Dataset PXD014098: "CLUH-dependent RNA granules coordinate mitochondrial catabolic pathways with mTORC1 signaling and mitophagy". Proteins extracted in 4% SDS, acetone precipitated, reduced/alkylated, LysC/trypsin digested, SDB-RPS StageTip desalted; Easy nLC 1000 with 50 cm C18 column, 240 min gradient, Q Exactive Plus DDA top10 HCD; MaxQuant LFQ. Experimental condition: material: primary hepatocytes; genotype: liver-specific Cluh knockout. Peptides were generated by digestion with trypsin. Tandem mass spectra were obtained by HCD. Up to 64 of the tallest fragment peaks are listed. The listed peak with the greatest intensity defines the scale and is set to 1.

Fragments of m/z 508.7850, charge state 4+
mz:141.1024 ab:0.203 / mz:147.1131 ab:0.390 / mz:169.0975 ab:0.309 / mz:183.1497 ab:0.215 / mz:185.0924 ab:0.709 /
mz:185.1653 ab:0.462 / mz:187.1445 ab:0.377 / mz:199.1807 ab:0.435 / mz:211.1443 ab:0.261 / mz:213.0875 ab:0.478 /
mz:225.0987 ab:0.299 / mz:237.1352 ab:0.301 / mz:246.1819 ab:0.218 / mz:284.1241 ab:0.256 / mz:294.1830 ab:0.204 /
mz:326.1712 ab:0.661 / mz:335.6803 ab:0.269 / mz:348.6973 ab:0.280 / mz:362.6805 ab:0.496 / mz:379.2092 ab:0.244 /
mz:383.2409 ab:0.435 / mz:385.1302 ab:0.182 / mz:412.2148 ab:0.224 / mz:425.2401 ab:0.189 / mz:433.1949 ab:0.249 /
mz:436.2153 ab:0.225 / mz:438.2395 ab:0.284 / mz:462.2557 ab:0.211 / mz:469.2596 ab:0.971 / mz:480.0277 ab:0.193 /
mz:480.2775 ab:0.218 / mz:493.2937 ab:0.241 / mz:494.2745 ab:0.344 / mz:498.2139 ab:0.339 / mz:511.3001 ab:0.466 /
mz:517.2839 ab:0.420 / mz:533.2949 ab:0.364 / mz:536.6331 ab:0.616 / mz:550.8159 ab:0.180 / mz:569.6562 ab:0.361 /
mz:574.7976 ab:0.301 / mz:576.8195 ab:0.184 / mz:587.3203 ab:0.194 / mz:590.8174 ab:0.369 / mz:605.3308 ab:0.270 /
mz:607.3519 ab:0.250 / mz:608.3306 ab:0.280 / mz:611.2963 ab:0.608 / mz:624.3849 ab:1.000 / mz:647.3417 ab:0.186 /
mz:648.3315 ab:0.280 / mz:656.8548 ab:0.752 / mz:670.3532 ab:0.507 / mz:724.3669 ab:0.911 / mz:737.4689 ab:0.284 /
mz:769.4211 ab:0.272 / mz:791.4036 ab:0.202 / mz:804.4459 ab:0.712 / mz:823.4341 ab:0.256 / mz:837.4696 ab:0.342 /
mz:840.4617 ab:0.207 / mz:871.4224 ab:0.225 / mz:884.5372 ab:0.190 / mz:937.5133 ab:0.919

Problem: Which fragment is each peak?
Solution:
147.1131  y(1) +K
246.1819  y(2) +V
383.2409  y(3) +H
511.3001  y(4) +Q
624.3849  y(5) +L
737.4689  y(6) +L
884.5372  y(7) +F
804.4459  y(13)^2
536.6331  y(13)^3
569.6562  y(14)^3 +V
607.3519  y(15)^3 +L
480.0277  y(16)^4 +P
213.0875  b(2) +DP
326.1712  b(3) +L
425.2401  b(4) +V
517.2839  b(9)^2
574.7976  b(10)^2 +D
648.3315  b(11)^2 +F
494.2745  y(4)-NH3
185.0924  a(2)
379.2092  LQH internal
480.2775  y(16)^4+i

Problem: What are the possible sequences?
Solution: DPLVPRFHADFLLQHVK (0.99)
Further peaks fit a co-eluting peptide: LLSHC[Carbamidomethyl]LLVTLASHHPADFTPAVHASLDK/6 at m/z 509.27, with y(4) 462.2557, y(5) 533.2949, b(5) 611.2963, y(6) 670.3532, y(7) 769.4211, b(7) 837.4696, y(8) 840.4617, y(9) 937.5133